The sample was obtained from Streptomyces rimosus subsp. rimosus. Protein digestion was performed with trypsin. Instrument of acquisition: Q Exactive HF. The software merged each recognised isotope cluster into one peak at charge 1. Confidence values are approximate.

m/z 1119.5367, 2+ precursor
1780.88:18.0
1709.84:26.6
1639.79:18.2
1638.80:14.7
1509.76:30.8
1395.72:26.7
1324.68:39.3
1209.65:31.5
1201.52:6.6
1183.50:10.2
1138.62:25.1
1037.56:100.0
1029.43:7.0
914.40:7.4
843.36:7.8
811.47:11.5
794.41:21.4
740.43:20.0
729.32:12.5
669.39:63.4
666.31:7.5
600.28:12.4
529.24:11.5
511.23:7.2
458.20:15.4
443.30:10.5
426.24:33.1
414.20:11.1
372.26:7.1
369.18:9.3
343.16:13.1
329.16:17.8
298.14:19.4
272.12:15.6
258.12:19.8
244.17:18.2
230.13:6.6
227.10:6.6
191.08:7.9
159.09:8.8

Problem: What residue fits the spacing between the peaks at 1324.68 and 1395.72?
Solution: Delta = 71.04; match: alanine (A) (residue mass 71.04).

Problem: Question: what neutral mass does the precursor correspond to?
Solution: 2237.059 Da, where the mass equals 2 times (m/z − 1.00728).

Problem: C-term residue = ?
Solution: Lysine, i.e. K.

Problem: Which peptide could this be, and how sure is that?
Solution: WAAEAAENADATPEAAPEAKPK
Confidence: 98%

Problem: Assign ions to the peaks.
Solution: W immonium = 159.09 | internal PE = 227.10 | a2 = 230.13 | y2 = 244.17 | b2 = 258.12 | internal AAE = 272.12 | internal PEA = 298.14 | b3 = 329.16 | internal AAEA = 343.16 | internal PEAA = 369.18 | y3 = 372.26 | internal PEAK = 426.24 | y4 = 443.30 | b4 = 458.20 | b5-H2O = 511.23 | b5 = 529.24 | b6 = 600.28 | y6 = 669.39 | b7 = 729.32 | y7 = 740.43 | y8 = 811.47 | b8 = 843.36 | b9 = 914.40 | b10 = 1029.43 | y10 = 1037.56 | y11 = 1138.62 | b12-H2O = 1183.50 | b12 = 1201.52 | y12 = 1209.65 | y13 = 1324.68 | y14 = 1395.72 | y15 = 1509.76 | y16 = 1638.80 | y16 13C = 1639.79 | y17 = 1709.84 | y18 = 1780.88

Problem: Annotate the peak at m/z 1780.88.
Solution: Ion: y18. m/z: 1780.88. Corresponds to the last 18 residues (AAENADATPEAAPEAKPK), charge 1+.

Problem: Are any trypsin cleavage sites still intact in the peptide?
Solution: Missed sites: 0.